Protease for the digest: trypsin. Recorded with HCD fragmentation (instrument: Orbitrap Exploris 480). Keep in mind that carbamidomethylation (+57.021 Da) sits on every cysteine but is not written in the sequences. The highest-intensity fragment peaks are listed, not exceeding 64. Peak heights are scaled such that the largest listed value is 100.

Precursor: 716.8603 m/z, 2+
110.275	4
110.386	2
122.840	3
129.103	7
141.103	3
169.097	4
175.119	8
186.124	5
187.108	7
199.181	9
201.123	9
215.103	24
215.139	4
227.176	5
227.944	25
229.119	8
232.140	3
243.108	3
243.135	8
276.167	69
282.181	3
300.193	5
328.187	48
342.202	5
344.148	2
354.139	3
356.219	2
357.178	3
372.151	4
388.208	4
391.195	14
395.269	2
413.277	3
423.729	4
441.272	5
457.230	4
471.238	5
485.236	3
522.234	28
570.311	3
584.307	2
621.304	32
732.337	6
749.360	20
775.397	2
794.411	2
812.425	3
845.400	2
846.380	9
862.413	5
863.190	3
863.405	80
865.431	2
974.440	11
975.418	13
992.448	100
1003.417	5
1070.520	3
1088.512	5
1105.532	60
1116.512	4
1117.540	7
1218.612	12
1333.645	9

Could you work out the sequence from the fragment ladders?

Precursor at m/z 716.8603 and 2+, hence neutral mass 1431.706 Da.

Start at 19.018 (water plus a proton) and follow the y series from the C-terminus:
y1 175.119: +156.101 = R
y2 276.167: +101.048 = T
y3 391.195: +115.028 = D
y4 522.234: +131.039 = M
y5 621.304: +99.070 = V
y6 749.360: +128.056 = Q
y7 863.405: +114.045 = N
y8 992.448: +129.043 = E
y9 1105.532: +113.084 = L/I
y10 1218.612: +113.080 = L/I
y11 1333.645: +115.033 = D
End of the y ladder to MH+: 99.07 = V

b series read N-terminus first; origin at a proton (1.007):
b2 215.103: +214.096 = a mass that would fit D + V
b3 328.187: +113.084 = L/I
b4 441.272: +113.085 = L/I
b5 570.311: +129.039 = E

So the match is VDILENQVMDTR, and its mass works out to 1431.703 Da. Note that the steps do not separate L from I.

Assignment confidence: 0.99
Assigned peaks: 175.119 (y1), 276.167 (y2), 391.195 (y3), 522.234 (y4), 621.304 (y5), 749.360 (y6), 863.405 (y7), 992.448 (y8), 1105.532 (y9), 1218.612 (y10), 1333.645 (y11), 215.103 (b2), 328.187 (b3), 441.272 (b4), 570.311 (b5), 732.337 (y6-NH3), 845.400 (y7-H2O), 846.380 (y7-NH3), 974.440 (y8-H2O), 975.418 (y8-NH3), 1088.512 (y9-NH3), 794.411 (b7-H2O), 187.108 (a2), 300.193 (a3), 413.277 (a4), 199.181 (IL-CO internal), 201.123 (DI-CO internal), 215.139 (LE-CO internal), 227.176 (IL internal), 229.119 (DI internal), 243.108 (NQ internal), 243.135 (LE internal), 342.202 (DIL internal), 354.139 (ENQ-H2O internal), 356.219 (ILE internal), 357.178 (LEN internal), 372.151 (ENQ internal), 485.236 (LENQ internal)